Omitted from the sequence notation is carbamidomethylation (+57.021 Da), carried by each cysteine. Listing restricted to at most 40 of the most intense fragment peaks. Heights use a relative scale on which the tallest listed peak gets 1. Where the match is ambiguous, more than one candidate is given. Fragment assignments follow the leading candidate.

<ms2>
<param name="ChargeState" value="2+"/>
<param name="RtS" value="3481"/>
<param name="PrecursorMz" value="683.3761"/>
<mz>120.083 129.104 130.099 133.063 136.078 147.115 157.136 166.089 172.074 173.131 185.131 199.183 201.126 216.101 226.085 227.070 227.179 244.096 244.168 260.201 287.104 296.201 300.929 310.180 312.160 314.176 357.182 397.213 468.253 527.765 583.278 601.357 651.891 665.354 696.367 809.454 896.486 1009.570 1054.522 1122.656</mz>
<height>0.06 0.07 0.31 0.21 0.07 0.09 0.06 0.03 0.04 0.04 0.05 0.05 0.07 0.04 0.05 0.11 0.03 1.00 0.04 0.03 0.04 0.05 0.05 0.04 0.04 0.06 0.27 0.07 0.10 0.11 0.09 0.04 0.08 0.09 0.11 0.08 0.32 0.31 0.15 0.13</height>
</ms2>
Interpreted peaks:
- 147.115: y1
- 310.180: y2
- 397.213: y3
- 468.253: y4
- 583.278: y5
- 696.367: y6
- 809.454: y7
- 896.486: y8
- 1009.570: y9
- 1122.656: y10
- 244.096: b2
- 357.182: b3
- 129.104: y1-H2O
- 226.085: b2-H2O
- 227.070: b2-NH3
- 216.101: a2
- 173.131: internal LS-CO
- 199.183: internal IL-CO
- 201.126: internal LS
- 227.179: internal IL
- 136.078: Imm-Y
Putative peptide: DQILSLIDASYK (99%)
PTMs: none
Chemical formula: C61H100N14O21
Calculated mass: 1364.7187 Da
Precursor mass error: +13.8 ppm
Matched intensity: 67%
Cleavages seen: 10 of 11
Order not fixed by the main ion series: D1-Q2

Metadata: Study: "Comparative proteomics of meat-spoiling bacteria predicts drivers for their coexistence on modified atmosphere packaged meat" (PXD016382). Digestion protease: trypsin. Spectra were acquired by HCD fragmentation; the instrument was Q Exactive HF-X.